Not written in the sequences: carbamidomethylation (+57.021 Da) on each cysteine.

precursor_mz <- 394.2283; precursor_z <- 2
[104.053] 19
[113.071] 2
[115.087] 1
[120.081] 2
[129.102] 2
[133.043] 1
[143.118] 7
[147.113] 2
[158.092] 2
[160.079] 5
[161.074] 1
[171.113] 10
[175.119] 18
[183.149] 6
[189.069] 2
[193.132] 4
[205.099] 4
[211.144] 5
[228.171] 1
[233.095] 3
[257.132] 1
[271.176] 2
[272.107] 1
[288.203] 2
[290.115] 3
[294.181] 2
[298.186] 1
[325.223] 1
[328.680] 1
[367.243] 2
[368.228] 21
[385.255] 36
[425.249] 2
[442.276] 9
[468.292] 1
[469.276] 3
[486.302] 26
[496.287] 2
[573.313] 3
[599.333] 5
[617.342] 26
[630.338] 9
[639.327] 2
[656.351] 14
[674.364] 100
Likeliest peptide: LGMTPIR, 99%
Calculated monoisotopic mass: 786.4422 Da; Intensity explained: 87%; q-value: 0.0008; Neutral mass: 786.442 Da
What each peak is:
175.119: y1
288.203: y2
385.255: y3
486.302: y4
617.342: y5
674.364: y6
171.113: b2
158.092: y1-NH3
271.176: y2-NH3
367.243: y3-H2O
368.228: y3-NH3
468.292: y4-H2O
469.276: y4-NH3
599.333: y5-H2O
656.351: y6-H2O
328.680: y6-H2O^2
143.118: a2
161.074: int. GM-CO
183.149: int. PI-CO
189.069: int. GM
205.099: int. MT-CO
211.144: int. PI
233.095: int. MT
272.107: int. GMT-H2O
290.115: int. GMT
104.053: Imm-M

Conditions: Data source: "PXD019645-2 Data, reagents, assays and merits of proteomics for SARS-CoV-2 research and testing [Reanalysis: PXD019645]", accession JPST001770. Peptides were generated by digestion with trypsin. What were the spectra measured on? Orbitrap Fusion Lumos.